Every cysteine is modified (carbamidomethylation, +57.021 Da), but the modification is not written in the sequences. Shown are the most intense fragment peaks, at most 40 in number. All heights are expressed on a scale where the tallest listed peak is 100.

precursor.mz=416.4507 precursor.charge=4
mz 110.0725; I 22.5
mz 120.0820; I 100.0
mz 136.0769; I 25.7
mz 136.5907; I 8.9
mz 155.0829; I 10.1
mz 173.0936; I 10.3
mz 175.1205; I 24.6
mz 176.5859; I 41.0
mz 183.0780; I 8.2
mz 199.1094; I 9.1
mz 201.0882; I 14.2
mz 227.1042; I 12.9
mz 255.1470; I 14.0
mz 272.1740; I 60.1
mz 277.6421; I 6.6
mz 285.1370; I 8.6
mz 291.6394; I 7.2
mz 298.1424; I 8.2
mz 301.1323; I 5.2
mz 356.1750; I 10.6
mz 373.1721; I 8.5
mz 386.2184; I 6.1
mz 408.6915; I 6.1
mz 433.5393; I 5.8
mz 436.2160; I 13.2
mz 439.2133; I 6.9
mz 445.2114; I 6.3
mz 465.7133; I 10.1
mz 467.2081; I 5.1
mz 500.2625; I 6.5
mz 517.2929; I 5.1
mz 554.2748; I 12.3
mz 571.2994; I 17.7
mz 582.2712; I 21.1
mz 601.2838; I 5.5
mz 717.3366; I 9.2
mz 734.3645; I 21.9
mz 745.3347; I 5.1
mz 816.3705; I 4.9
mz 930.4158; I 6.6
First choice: EAFPEAFHYANNPR (99%)
Mods: none; Monoisotopic mass: 1661.7587 Da; Error: +9.0 ppm; Backbone bonds with an ion: 10 of 13
Assignments:
mz 110.0725; I 22.5; annotation immonium H
mz 120.0820; I 100.0; annotation immonium F
mz 136.0769; I 25.7; annotation immonium Y
mz 136.5907; I 8.9; annotation y2++
mz 155.0829; I 10.1; annotation unassigned
mz 173.0936; I 10.3; annotation a2
mz 175.1205; I 24.6; annotation y1
mz 176.5859; I 41.0; annotation unassigned
mz 183.0780; I 8.2; annotation b2-H2O
mz 199.1094; I 9.1; annotation int(PE-CO)
mz 201.0882; I 14.2; annotation b2
mz 227.1042; I 12.9; annotation int(PE)
mz 255.1470; I 14.0; annotation y2-NH3
mz 272.1740; I 60.1; annotation y2
mz 277.6421; I 6.6; annotation y5-NH3++
mz 285.1370; I 8.6; annotation int(FH)
mz 291.6394; I 7.2; annotation unassigned
mz 298.1424; I 8.2; annotation int(PEA)
mz 301.1323; I 5.2; annotation int(HY)
mz 356.1750; I 10.6; annotation int(AFH)
mz 373.1721; I 8.5; annotation unassigned
mz 386.2184; I 6.1; annotation y3
mz 408.6915; I 6.1; annotation unassigned
mz 433.5393; I 5.8; annotation unassigned
mz 436.2160; I 13.2; annotation y7++
mz 439.2133; I 6.9; annotation y11+++
mz 445.2114; I 6.3; annotation b4
mz 465.7133; I 10.1; annotation unassigned
mz 467.2081; I 5.1; annotation unassigned
mz 500.2625; I 6.5; annotation y4
mz 517.2929; I 5.1; annotation unassigned
mz 554.2748; I 12.3; annotation y5-NH3
mz 571.2994; I 17.7; annotation y5
mz 582.2712; I 21.1; annotation b10++
mz 601.2838; I 5.5; annotation y10-NH3++
mz 717.3366; I 9.2; annotation y6-NH3
mz 734.3645; I 21.9; annotation y6
mz 745.3347; I 5.1; annotation int(PEAFHY)
mz 816.3705; I 4.9; annotation unassigned
mz 930.4158; I 6.6; annotation unassigned

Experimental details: The sample originates from Homo sapiens. Digestion of the proteins employed trypsin. MS2 fragmentation method: HCD.